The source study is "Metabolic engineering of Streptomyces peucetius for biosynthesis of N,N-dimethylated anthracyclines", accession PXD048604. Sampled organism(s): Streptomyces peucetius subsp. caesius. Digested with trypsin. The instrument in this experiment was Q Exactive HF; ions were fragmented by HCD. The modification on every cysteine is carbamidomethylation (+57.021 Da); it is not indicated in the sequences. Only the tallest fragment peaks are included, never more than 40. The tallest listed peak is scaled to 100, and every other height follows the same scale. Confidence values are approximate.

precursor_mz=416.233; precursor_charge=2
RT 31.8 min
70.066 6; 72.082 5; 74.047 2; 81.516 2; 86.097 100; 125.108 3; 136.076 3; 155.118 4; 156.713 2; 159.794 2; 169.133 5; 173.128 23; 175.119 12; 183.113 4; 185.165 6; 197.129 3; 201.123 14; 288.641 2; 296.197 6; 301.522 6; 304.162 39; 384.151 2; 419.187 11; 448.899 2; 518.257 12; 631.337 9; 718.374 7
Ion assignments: 175.119 y1; 304.162 y2; 419.187 y3; 518.257 y4; 631.337 y5; 718.374 y6; 201.123 b2; 183.113 b2-H2O; 296.197 b3-H2O; 173.128 a2; 72.082 immonium V; 86.097 immonium L/I
Leading candidate: LSLVDER - firm, 99%
PTMs: none; Elemental formula: C35H62N10O13; Protein: Mannose-1-phosphate guanyltransferase (OGH68_05600, A0ABY6IHB4); Residues: 363-369; Observed mass: 830.451 Da